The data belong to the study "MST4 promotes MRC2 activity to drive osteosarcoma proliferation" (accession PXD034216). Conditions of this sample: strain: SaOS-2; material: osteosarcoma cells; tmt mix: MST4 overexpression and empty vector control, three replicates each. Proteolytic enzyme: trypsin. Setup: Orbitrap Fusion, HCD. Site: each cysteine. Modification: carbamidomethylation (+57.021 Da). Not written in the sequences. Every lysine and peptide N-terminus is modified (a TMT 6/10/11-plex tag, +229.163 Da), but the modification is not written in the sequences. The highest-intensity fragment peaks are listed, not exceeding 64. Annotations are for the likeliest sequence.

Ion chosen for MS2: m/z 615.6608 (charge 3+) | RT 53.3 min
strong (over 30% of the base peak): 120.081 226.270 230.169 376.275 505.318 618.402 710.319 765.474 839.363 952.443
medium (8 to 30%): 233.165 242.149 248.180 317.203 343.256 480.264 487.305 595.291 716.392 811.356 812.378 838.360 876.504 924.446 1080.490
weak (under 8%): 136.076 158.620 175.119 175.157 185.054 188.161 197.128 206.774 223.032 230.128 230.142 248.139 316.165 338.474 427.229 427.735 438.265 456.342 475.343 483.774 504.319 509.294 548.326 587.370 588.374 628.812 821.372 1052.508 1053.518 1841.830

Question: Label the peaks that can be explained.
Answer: {"y1": 376.28, "y2": 505.32, "y3": 618.40, "y4": 765.47, "b1": 317.20, "b2": 480.26, "b3": 595.29, "b4": 710.32, "b5": 839.36, "b6": 952.44, "y2-H2O": 487.31, "y5-NH3": 876.50, "y5-H2O 2+": 438.27, "a6": 924.45, "internal LQ": 242.15, "immonium F": 120.08, "immonium Y": 136.08, "whole tag": 230.17}

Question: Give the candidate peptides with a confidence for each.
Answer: SYN[Deamidated]DELQFLEK
Chance of being right: 0.99

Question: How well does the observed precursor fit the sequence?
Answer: The deviation from the calculated m/z of 615.6609 is -0.2 ppm.